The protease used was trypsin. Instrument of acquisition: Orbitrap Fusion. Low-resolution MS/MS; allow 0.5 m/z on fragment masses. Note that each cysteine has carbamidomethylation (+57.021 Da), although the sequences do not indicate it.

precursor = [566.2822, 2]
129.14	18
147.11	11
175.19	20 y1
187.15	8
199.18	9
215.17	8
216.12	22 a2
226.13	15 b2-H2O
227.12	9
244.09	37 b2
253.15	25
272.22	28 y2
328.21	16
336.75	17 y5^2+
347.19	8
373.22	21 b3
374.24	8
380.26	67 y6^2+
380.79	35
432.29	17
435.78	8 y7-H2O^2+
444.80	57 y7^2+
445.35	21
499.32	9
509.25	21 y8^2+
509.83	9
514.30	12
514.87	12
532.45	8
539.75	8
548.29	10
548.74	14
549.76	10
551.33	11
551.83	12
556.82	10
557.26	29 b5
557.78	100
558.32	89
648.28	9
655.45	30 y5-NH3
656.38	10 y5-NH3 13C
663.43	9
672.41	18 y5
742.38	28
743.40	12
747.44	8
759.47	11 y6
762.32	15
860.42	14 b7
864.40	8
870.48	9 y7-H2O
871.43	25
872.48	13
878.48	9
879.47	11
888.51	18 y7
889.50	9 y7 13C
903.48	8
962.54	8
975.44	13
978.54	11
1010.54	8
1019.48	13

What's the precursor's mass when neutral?
Applying (m/z − 1.00728) × 2 yields 1130.550 Da.

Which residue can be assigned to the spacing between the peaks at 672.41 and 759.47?
Peak-to-peak difference 87.06; matches serine (S), residue mass 87.03.

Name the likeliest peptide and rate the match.
- NEESPFRPR	99%

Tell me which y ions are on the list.
y1, y2, y5, y6, y7 and y8.